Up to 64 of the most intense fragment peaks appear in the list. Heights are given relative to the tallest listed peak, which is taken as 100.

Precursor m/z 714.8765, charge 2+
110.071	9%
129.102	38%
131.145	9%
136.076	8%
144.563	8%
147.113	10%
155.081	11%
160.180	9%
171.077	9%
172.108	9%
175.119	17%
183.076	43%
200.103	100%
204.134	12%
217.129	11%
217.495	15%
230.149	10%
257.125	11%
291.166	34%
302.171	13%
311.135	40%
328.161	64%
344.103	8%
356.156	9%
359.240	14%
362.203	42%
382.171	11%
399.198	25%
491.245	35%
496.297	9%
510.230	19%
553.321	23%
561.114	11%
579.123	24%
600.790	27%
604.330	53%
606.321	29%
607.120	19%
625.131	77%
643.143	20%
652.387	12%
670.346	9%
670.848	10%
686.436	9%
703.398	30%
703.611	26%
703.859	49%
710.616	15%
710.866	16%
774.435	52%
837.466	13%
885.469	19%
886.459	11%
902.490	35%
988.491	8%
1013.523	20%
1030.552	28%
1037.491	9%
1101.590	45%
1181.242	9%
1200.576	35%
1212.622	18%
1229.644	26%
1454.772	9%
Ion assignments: [(147.113, "y1 +K"), (204.134, "y2 +G"), (291.166, "y3 +S"), (362.203, "y4 +A"), (491.245, "y5 +E"), (604.330, "y6 +L"), (703.398, "y7 +V"), (774.435, "y8 +A"), (902.490, "y9 +Q"), (1030.552, "y10 +Q"), (1101.590, "y11 +A"), (1229.644, "y12 +Q"), (200.103, "b2 +AQ"), (328.161, "b3 +Q"), (399.198, "b4 +A"), (129.102, "y1-H2O"), (885.469, "y9-NH3"), (1013.523, "y10-NH3"), (1212.622, "y12-NH3"), (606.321, "y12-H2O++"), (670.346, "y13-H2O++"), (670.848, "y13-NH3++"), (183.076, "b2-NH3"), (311.135, "b3-NH3"), (382.171, "b4-NH3"), (510.230, "b5-NH3"), (172.108, "a2"), (257.125, "internal-QQ")]
Sequence: AQQAQQAVLEASGK (confidence 99%)
Mods: none
Precursor mass error: +1.1 ppm
Share of listed intensity explained: 59%
Bonds covered: 12 of 13
Source protein: Probable phosphate transport protein mir1 (A0A0F7SRC9)
Protein positions: 52-65
Taxon: Phaffia rhodozyma
Measured neutral mass: 1427.738 Da
Residues the ladder does not order: A1-Q2

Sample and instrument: Taxonomy: Phaffia rhodozyma. The sample: strain: CBS 6938; genotype: wild type; material: cells; time: 12 h culture; extract: K-ε-GG ubiquitin remnant peptide enrichment. Protease for the digest: trypsin. MS/MS on Q Exactive HF-X, fragmentation by HCD.